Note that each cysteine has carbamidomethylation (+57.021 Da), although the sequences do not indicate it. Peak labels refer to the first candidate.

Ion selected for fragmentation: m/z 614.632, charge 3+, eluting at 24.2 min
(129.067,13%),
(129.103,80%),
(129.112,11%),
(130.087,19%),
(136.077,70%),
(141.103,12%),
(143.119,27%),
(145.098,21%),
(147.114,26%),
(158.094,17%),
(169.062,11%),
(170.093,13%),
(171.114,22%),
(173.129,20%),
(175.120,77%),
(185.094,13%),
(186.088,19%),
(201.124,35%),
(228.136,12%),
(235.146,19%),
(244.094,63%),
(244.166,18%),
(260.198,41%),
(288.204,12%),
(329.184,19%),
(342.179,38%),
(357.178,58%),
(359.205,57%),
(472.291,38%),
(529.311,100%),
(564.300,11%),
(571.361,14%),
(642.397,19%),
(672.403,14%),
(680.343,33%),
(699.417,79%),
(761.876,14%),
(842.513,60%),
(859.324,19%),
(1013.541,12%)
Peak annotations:
175.120: y1 +R
359.205: y3 +PS
472.291: y4 +I
529.311: y5 +G
642.397: y6 +I
699.417: y7 +G
859.324: b7
158.094: y1-NH3
342.179: y3-NH3
228.136: y4-NH3++
Matches: {"NMM(ox)NHSQVGQGIGIPSR": "low, 60%", "NM(ox)MNHSQVGQGIGIPSR": "very low, 25%"}
Protein match: CCR4-NOT transcription complex subunit 2 (Cnot2, Q8C5L3) | Residues: 138-154

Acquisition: The sample material stems from Mus musculus. The sample: strain: C57BL/6; material: testis extract; genotype: Mael knockout; time: 3 months of age; treatment: anti-ORF1p immunoprecipitation; rnase treatment: none. Proteins were digested with trypsin. These are HCD spectra acquired on Q Exactive.